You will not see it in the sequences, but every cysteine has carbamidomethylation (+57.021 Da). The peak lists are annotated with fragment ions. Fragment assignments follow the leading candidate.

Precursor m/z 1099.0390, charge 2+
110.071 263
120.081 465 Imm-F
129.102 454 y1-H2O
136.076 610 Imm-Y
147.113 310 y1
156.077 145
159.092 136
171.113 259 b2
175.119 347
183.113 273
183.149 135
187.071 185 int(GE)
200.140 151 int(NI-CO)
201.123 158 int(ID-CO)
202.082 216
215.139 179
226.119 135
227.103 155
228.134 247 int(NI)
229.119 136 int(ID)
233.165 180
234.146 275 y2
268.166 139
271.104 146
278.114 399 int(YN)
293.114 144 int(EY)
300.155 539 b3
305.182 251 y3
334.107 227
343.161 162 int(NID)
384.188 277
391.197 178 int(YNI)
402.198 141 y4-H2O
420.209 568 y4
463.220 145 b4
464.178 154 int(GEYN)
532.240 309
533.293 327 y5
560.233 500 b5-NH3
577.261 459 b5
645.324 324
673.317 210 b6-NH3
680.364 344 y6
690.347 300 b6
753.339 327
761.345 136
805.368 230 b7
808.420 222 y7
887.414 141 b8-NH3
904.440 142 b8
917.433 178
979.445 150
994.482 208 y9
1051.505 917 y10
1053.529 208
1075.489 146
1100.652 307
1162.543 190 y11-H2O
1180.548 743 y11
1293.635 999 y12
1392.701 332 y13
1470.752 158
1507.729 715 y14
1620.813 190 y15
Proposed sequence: LGEYNIDVLEGGEQFIDASK
Assignment confidence: 99%
Modified residues: none; Chemical formula: C97H149N23O35; Calculated monoisotopic mass: 2196.0586 Da; Error: +2.2 ppm; Backbone bonds with an ion: 17 of 19; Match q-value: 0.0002; Taxon: Bos taurus; Observed mass: 2196.063 Da; Stretches of unproven order: L1-G2, G12-E13

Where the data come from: The sample was digested using trypsin. Data were collected with HCD fragmentation on Orbitrap Exploris 480.